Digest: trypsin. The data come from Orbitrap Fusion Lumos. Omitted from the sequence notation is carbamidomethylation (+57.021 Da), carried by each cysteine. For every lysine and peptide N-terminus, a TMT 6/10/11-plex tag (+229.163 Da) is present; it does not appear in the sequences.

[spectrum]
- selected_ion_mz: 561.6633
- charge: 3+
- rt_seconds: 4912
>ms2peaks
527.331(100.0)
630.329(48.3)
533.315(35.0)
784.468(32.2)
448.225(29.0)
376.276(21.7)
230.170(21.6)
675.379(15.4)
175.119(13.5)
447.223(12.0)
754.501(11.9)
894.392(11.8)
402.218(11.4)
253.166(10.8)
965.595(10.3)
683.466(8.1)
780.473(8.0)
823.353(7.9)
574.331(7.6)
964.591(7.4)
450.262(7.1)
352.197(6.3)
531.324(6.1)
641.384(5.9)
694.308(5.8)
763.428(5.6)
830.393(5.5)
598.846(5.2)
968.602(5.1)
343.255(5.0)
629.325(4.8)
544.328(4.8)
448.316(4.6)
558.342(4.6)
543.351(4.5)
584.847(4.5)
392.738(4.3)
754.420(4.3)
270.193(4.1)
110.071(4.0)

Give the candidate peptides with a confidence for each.
GDIDLRPISLAQR
Assignment confidence: very strong

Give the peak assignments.
175.119 [y1] | 230.170 [intact tag] | 270.193 [int. LR] | 392.738 [y7 2+] | 402.218 [b2] | 450.262 [b6 2+] | 527.331 [y9 2+] | 574.331 [y5] | 584.847 [y10 2+] | 598.846 [b9 2+] | 630.329 [b4] | 641.384 [y11 2+] | 784.468 [y7]

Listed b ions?
b2, b4, b6 and b9.

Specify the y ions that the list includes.
y1, y5, y7, y9, y10 and y11.

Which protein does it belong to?
Tankyrase 1-binding protein C-terminal domain-containing protein (TNKS1BP1, A0ABI7YJ91), residues 426 to 438.